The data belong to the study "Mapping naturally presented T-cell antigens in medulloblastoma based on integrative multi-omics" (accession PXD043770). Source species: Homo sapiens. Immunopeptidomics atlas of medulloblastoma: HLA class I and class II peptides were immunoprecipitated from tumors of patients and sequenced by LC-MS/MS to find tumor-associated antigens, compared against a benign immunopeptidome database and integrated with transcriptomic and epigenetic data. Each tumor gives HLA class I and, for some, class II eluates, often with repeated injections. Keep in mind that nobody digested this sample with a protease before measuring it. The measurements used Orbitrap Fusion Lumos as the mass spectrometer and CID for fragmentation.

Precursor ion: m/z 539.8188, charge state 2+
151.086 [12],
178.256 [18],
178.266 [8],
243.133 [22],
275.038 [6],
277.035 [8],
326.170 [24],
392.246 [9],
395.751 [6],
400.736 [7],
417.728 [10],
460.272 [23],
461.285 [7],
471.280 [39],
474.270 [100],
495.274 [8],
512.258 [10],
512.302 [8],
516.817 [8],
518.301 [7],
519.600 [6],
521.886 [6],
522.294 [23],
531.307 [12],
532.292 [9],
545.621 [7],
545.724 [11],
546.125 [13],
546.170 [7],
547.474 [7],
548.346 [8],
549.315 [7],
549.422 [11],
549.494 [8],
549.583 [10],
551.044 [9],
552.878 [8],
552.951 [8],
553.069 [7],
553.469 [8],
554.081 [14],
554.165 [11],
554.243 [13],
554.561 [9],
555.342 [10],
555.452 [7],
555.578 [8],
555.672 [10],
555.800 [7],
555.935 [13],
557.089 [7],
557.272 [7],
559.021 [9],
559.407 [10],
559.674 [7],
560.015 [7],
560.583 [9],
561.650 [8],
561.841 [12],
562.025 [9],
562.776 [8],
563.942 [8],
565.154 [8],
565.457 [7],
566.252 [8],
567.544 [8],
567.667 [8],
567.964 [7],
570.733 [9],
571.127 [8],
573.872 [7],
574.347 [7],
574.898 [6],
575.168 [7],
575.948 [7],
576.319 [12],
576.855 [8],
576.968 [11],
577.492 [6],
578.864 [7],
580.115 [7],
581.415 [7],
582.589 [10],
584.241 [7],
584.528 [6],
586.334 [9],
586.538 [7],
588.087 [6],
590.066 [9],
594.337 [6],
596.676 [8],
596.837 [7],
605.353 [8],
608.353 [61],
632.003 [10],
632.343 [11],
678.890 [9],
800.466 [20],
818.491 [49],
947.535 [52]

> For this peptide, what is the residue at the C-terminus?
Leucine or isoleucine [L/I].

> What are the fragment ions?
243.133 [y2-H2O]; 461.285 [int(PLHL)]; 471.280 [y4]; 474.270 [b8 2+]; 495.274 [b4]; 531.307 [precursor-NH3 2+]; 608.353 [b5]; 818.491 [b7]; 947.535 [b8]

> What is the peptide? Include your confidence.
1. FPLHLPLEL - high

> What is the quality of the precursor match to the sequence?
The m/z calculates to 539.8184, so the error is +0.7 ppm.

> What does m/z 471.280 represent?
It is y4 at m/z 471.280: the last 4 residues (PLEL), charge 1+.